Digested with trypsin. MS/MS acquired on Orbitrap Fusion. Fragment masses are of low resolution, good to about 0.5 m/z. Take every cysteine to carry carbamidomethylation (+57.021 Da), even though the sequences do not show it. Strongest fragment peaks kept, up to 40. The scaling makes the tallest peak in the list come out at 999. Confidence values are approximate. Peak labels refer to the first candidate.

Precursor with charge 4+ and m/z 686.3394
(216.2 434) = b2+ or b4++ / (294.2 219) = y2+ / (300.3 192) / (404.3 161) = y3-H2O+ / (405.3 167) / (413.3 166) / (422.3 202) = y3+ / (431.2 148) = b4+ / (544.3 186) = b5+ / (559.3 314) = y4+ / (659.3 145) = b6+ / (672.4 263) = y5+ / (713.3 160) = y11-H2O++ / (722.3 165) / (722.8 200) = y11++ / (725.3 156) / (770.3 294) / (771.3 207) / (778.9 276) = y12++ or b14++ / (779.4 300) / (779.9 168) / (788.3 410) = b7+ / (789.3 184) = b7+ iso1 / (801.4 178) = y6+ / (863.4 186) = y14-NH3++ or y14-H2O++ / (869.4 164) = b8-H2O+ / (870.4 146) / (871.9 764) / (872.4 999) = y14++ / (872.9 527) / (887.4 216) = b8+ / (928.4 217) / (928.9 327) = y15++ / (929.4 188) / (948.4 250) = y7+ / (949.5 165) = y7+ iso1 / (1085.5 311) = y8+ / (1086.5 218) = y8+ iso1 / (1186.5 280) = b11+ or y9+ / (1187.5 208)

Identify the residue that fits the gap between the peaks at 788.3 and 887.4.
A gap of 99.1 fits valine (V), residue mass 99.1.

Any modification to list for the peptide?
No, there is none to report.

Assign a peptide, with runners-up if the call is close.
SQSQLDEVLGELEQTHFELHQFK
Certainty: 99%

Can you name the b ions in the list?
b4, b5, b6, b7 and b8.

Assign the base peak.
m/z 872.4 is due to y14++, that is, the last 14 residues (GELEQTHFELHQFK), charge 2+.